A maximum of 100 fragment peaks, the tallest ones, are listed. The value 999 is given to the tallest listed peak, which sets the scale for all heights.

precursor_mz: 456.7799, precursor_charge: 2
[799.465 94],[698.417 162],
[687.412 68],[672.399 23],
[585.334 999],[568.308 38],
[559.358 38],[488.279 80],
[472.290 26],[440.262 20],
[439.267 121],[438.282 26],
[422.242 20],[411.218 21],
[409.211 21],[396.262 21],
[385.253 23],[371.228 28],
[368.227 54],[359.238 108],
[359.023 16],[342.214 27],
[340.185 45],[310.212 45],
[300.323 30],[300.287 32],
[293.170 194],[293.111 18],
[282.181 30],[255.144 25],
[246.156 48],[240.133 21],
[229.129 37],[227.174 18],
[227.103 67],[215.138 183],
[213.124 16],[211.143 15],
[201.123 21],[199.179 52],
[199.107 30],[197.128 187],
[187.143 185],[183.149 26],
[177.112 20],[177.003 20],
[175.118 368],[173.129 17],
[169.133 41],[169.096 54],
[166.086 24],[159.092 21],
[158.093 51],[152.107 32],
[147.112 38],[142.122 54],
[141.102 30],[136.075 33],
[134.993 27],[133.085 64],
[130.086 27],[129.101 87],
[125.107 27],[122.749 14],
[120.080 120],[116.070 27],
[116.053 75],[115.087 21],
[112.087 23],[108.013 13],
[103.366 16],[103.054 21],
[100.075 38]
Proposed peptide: LTIPELAR (0.99)
PTMs: none
Calculated mass: 911.5440 Da
Precursor mass error: +1.3 ppm
Intensity explained: 63%
Measured neutral mass: 911.545 Da
Peaks accounted for: 112.087 immonium R-NH3, 158.093 y1-NH3, 175.118 y1, 183.149 IP-CO internal, 187.143 a2, 197.128 b2-H2O, 199.107 PE-CO internal, 211.143 IP internal, 215.138 b2, 227.103 PE internal, 229.129 y2-NH3, 246.156 y2, 293.170 y5++, 310.212 b3-H2O, 340.185 IPE internal, 342.214 y3-NH3, 359.238 y3, 488.279 y4, 568.308 y5-NH3, 585.334 y5, 698.417 y6, 799.465 y7

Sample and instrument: The peptides come from proteins digested with trypsin. Mass spectrometer used: Q Exactive HF-X.